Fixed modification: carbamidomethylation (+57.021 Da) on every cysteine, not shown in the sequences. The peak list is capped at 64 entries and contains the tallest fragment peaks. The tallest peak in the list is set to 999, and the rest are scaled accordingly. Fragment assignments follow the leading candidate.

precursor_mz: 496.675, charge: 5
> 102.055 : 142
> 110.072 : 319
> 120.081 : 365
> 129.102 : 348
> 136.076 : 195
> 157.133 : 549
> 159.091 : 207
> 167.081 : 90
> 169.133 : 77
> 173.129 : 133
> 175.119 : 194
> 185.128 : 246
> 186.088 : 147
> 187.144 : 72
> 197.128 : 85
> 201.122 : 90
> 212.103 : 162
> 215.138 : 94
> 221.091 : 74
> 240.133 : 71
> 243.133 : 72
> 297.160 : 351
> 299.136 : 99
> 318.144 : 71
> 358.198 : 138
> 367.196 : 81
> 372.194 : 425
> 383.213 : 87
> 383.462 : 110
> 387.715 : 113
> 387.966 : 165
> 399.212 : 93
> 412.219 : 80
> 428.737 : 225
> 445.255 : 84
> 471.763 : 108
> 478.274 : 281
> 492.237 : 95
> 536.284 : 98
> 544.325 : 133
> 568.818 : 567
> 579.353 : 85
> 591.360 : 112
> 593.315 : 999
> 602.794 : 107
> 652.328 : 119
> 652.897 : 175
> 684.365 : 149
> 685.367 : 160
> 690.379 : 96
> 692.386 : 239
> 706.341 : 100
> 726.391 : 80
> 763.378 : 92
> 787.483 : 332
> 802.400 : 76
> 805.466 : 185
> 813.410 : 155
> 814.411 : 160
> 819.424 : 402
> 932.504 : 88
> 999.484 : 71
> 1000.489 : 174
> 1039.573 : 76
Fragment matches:
| m/z | ion |
|---|---|
| 175.119 | y1 +R |
| 399.212 | y3 +SH |
| 593.315 | y5 +PP |
| 297.160 | y5++ |
| 692.386 | y6 +V |
| 805.466 | y7 +L |
| 471.763 | y8++ +H |
| 1039.573 | y9 +P |
| 568.818 | y10++ +P |
| 690.379 | b6 |
| 819.424 | b7 +E |
| 932.504 | b8 +L |
| 169.133 | b3-H2O++ |
| 802.400 | b7-NH3 |
| 299.136 | PNS internal |
| 412.219 | LPNS internal |
| 445.255 | LPPH internal |
| 544.325 | PPHLV internal |
| 102.055 | immonium E |
| 110.072 | immonium H |
| 136.076 | immonium Y |
Ranking:
- IKLDGYELPNSLPPHLVPPSHR (0.99)
Mods: none
Molecular formula: C114H179N31O31
Theoretical neutral mass: 2478.3383 Da
Share of listed intensity explained: 40%
Backbone bonds with an ion: 11 of 21
Source protein: EH domain-containing protein 4 (Ehd4, Q9EQP2)
Protein positions: 513-534
Species: Mus musculus
Measured neutral mass: 2478.339 Da
Residues the ladder does not order: I1-Y6, P9-L12, S20-H21

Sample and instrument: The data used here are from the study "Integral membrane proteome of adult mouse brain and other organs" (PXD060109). Sample: Mus musculus. The sample: genotype: wild type; material: lung; extract: integral membrane fraction (carbonate-extracted); time: adult. The digestion used trypsin.